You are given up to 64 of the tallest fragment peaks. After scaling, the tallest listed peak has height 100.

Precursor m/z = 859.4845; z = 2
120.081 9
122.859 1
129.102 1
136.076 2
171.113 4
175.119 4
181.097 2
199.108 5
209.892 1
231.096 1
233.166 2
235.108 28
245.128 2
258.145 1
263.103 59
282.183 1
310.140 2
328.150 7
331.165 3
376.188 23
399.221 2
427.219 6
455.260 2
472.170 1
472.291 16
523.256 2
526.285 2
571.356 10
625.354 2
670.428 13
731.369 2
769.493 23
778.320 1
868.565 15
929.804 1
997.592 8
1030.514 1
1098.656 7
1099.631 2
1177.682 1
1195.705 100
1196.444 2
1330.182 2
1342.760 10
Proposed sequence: DFLFPTEVVVVPTVR [probable]
PTMs: none; Theoretical neutral mass: 1716.9451 Da; Error: +5.5 ppm; Precursor neutral mass: 1716.954 Da
Peak labels:
120.081	F immonium
171.113	PT-CO internal
175.119	y1
181.097	PT-H2O internal
199.108	PT internal
231.096	TE internal
235.108	a2
245.128	FP internal
263.103	b2
310.140	PTE-H2O internal
328.150	PTE internal
376.188	b3
427.219	PTEV internal
455.260	y4-NH3
472.291	y4
523.256	b4
526.285	PTEVV internal
571.356	y5
625.354	PTEVVV internal
670.428	y6
769.493	y7
868.565	y8
1030.514	b9-H2O
1098.656	y10
1177.682	y11-H2O
1195.705	y11
1342.760	y12

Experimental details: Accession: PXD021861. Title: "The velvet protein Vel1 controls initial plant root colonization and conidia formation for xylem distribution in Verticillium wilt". This sample is of Verticillium dahliae JR2 origin. The digesting enzyme was trypsin. The measurements were made on Q Exactive HF. Processing: isotope clusters collapsed and converted to charge 1; other peaks left as measured.